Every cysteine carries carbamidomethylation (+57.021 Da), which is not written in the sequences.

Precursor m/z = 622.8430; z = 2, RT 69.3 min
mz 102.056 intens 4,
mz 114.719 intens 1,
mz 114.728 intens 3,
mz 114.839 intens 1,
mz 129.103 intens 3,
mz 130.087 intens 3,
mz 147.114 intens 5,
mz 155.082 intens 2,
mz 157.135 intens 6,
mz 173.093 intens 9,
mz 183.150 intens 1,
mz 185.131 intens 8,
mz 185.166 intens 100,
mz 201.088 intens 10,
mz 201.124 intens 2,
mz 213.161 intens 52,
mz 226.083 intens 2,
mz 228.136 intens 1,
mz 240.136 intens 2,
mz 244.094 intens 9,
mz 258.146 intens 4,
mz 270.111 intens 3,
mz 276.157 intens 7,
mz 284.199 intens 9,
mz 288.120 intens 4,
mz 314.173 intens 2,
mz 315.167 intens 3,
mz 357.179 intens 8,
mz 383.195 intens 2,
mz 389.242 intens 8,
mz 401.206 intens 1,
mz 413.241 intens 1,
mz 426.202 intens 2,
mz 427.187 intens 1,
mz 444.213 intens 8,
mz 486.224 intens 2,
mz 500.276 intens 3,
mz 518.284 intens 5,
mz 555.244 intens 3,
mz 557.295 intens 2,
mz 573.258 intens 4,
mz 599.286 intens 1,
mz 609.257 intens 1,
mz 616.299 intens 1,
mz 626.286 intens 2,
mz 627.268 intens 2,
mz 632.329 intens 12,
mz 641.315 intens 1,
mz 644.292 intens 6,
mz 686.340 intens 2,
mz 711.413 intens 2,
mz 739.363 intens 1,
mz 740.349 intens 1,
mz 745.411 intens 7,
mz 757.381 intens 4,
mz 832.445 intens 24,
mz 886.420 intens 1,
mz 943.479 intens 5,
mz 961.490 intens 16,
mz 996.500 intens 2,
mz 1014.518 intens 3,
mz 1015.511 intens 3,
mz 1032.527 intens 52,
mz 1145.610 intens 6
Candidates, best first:
1. VLAESLNEIEK (99%)
Mods: none; Chemical formula: C54H93N13O20; Precursor error: +4.4 ppm; Matched intensity: 88%; Bonds covered: 10 of 10; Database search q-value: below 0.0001; From protein: ATP synthase subunit 4 (ATP4, Q59ZE0); Observed mass: 1243.671 Da; Residues whose order the peaks leave open: none
Matched peaks: E immonium (102.056), y1-18 (129.103), y1-17 (130.087), y1 (147.114), internal LA-28 (157.135), internal AE-28 (173.093), internal LA (185.131), a2 (185.166), internal AE (201.088), internal SL (201.124), b2 (213.161), internal NE-18 (226.083), internal LN (228.136), internal NE (244.094), y2-18 (258.146), internal AES-18 (270.111), y2 (276.157), b3 (284.199), internal AES (288.120), internal LAE (314.173), internal SLN (315.167), internal LNE (357.179), y3 (389.242), internal LAES (401.206), b4 (413.241), internal ESLN (444.213), internal NEIE (486.224), b5 (500.276), y4 (518.284), y5 (632.329), y6 (745.411), y7 (832.445), y8-18 (943.479), y8 (961.490), y9-18 (1014.518), y9 (1032.527), y10 (1145.610)

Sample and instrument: The sample under study is from Candida albicans. The sample: material: isolated mitochondria; extract: FASP trypsin digest. Protein cleavage by trypsin. Recorded with HCD fragmentation (instrument: LTQ Orbitrap Elite).